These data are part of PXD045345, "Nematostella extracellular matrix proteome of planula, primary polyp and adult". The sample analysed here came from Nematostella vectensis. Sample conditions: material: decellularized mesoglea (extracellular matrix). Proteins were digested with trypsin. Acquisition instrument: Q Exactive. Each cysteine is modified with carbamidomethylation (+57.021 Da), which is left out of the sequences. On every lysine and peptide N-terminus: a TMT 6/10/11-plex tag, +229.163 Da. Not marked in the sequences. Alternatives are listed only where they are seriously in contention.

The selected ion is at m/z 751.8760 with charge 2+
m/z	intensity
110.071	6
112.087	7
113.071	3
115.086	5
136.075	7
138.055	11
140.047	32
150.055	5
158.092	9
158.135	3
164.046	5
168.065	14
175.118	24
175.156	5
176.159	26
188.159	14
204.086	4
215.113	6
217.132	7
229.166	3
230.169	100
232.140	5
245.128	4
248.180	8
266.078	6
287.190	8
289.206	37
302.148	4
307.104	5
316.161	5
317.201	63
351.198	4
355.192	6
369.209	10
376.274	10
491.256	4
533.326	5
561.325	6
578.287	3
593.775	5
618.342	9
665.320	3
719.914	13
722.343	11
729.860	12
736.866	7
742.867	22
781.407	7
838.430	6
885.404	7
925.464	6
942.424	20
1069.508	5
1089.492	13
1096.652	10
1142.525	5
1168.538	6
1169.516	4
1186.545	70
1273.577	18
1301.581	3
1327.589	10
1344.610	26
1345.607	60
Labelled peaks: 175.12 is y1+; 232.14 is y2+; 491.26 is y5+; 578.29 is y6+; 665.32 is y7+; 722.34 is y8+; 885.40 is y9+; 942.42 is y10+; 1089.49 is y11+; 1186.55 is y12+; 593.78 is y12++; 317.20 is b1+; 561.33 is b3+; 618.34 is b4+; 781.41 is b5+; 838.43 is b6+; 925.46 is b7+; 1069.51 is b9+; 158.09 is y1-NH3+; 215.11 is y2-NH3+; 316.16 is y3-NH3+; 1168.54 is y12-H2O+; 1169.52 is y12-NH3+; 289.21 is a1+; 533.33 is a3+; 742.87 is p-H2O++; 217.13 is int PF-CO; 245.13 is int PF; 302.15 is int PFG; 112.09 is imm(R-NH3); 136.08 is imm(Y); 230.17 is intact tag
Assignment: SPFGYGSSGTTGR
Reliability: very high
Precursor error: +0.7 ppm
Explained intensity: 58%
Bonds covered: 11 of 12
Protein match: RNA helicase (J7GY52)
Residues: 150-162
Species: Nematostella vectensis